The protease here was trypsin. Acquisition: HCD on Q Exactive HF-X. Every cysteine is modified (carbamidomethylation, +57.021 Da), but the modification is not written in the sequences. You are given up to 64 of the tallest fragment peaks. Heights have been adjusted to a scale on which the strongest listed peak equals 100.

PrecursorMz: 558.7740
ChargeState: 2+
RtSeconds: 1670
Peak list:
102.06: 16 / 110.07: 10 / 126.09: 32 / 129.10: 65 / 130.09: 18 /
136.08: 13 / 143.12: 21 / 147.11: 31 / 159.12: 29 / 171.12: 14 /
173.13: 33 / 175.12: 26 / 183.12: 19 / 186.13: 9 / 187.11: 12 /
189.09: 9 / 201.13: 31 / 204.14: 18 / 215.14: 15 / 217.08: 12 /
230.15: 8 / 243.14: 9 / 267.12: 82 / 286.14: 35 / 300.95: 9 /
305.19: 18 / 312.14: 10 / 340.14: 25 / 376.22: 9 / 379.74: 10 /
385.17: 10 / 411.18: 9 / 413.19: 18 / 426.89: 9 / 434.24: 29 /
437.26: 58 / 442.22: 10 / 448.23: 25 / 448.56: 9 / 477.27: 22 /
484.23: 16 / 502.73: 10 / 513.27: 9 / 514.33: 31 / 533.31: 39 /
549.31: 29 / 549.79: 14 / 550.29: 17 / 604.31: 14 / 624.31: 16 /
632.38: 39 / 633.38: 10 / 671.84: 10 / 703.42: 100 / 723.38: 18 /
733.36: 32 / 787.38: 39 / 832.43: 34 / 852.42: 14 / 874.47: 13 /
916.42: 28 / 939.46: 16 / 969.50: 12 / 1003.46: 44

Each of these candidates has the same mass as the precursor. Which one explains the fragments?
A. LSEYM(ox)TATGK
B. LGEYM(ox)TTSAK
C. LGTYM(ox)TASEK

Answer: A

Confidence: 99%
Fragment annotation: 102.06 immonium E, 129.10 y1-H2O, 130.09 y1-NH3, 136.08 immonium Y, 147.11 y1, 173.13 a2, 183.12 b2-H2O, 186.13 y2-H2O, 187.11 y2-NH3, 201.13 b2, 204.14 y2, 305.19 y3, 376.22 y4, 477.27 y5, 624.31 y6, 723.38 y7-CH4SO, 787.38 y7, 852.42 y8-CH4SO, 916.42 y8, 939.46 y9-CH4SO, 1003.46 y9